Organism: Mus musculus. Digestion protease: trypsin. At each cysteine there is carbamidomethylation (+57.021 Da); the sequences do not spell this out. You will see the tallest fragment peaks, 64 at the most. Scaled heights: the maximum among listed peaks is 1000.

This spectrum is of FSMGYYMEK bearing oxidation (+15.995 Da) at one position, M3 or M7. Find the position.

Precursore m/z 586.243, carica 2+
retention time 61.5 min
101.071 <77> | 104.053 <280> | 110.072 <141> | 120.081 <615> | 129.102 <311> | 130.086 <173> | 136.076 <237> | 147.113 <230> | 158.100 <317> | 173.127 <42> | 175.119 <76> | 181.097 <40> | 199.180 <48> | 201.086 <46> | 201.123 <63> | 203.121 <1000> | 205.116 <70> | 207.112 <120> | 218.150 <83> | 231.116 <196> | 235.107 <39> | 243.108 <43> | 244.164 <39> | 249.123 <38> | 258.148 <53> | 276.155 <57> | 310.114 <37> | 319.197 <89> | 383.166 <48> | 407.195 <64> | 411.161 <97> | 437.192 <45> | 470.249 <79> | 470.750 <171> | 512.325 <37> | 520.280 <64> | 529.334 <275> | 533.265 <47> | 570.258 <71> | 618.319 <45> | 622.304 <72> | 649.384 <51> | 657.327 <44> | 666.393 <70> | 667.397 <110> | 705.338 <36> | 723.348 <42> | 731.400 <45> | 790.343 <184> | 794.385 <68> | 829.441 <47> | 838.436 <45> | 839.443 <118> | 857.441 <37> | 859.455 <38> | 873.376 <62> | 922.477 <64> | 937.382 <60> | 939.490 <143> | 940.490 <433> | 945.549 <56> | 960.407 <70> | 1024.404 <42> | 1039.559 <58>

The evidence from y3 at 407.195, y4 at 570.258 and y6 at 790.343 fits M3 and not M7. With the modification at M3, the peptide reads FSM[Oxidation]GYYMEK.

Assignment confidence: confident
Assigned peaks:
* 120.08 = imm. F
* 129.10 = y1-H2O
* 104.05 = imm. M
* 136.08 = imm. Y
* 147.11 = y1
* 790.34 = y6
* 130.09 = y1-NH3
* 207.11 = a2
* 570.26 = y4
* 960.41 = y8-CH4SO
* 407.20 = y3
* 873.38 = y7-CH4SO
* 937.38 = y7
* 276.16 = y2
* 258.15 = y2-H2O
* 1024.40 = y8
* 235.11 = b2